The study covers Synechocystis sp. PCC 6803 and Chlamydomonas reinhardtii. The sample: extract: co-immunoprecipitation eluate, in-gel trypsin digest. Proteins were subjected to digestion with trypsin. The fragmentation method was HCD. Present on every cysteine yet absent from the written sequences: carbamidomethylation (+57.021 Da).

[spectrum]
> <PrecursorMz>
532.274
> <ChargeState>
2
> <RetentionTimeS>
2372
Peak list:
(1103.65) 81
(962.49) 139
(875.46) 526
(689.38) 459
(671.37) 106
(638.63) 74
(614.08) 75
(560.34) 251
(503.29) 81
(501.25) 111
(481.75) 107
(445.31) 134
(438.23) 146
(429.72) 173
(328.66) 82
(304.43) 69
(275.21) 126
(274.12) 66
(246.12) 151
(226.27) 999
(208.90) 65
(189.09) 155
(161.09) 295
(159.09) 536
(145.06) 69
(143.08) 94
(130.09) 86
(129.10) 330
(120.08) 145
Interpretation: TSWEDGLKK
Reliability: secure
Other contenders: -
PTMs: none
Chemical formula: C47H74N12O16
Calculated mass: 1062.5346 Da
Bond coverage: 6 of 8
Protein's organism: Chlamydomonas reinhardtii
Neutral mass: 1062.533 Da
What each peak is: 275.21 (y2+); 445.31 (y4+); 560.34 (y5+); 689.38 (y6+); 875.46 (y7+); 438.23 (y7++); 962.49 (y8+); 481.75 (y8++); 189.09 (b2+); 129.10 (y1-H2O+); 130.09 (y1-NH3+); 671.37 (y6-H2O+); 429.72 (y7-NH3++); 161.09 (a2+); 246.12 (int(SW-CO)); 274.12 (int(SW)); 159.09 (imm. W)